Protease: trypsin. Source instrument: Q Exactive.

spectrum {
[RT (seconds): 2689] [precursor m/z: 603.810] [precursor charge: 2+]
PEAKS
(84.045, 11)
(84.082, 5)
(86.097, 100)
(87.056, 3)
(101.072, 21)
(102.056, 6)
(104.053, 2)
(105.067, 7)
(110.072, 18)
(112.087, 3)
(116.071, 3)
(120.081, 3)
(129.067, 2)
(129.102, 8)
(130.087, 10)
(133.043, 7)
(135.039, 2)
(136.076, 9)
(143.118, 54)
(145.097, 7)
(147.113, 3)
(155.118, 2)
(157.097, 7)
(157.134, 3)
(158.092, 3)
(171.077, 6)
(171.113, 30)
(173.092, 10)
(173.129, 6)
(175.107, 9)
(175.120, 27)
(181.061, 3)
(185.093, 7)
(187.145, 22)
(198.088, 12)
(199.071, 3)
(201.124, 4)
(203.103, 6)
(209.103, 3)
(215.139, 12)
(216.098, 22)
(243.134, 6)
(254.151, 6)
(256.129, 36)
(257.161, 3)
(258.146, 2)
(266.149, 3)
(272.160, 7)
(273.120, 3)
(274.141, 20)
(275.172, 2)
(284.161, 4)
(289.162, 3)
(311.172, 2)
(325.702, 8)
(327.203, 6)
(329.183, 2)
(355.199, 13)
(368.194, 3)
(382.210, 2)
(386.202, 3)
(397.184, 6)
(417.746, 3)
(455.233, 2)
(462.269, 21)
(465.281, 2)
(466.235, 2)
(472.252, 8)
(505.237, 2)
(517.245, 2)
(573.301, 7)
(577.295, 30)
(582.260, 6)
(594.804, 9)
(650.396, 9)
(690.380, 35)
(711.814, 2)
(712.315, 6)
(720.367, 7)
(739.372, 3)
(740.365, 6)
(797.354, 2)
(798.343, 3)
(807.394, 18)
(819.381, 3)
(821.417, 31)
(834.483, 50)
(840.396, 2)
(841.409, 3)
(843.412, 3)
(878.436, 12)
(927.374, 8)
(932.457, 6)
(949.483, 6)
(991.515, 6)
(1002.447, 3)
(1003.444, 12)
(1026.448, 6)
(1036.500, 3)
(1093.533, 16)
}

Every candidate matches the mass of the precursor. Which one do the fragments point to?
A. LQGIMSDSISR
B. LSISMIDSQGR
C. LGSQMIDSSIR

Answer: C

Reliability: 99%
Assigned peaks: 84.045 Q-NH3 immonium | 86.097 L/I immonium | 101.072 Q immonium | 104.053 M immonium | 112.087 R-NH3 immonium | 143.118 a2 | 158.092 y1-NH3 | 171.113 b2 | 175.120 y1 | 258.146 b3 | 273.120 int(GSQ) | 368.194 b4-H2O | 386.202 b4 | 462.269 y4 | 466.235 y8-H2O++ | 517.245 b5 | 577.295 y5 | 594.804 parent-H2O++ | 690.380 y6 | 821.417 y7 | 932.457 y8-NH3 | 949.483 y8 | 1036.500 y9 | 1093.533 y10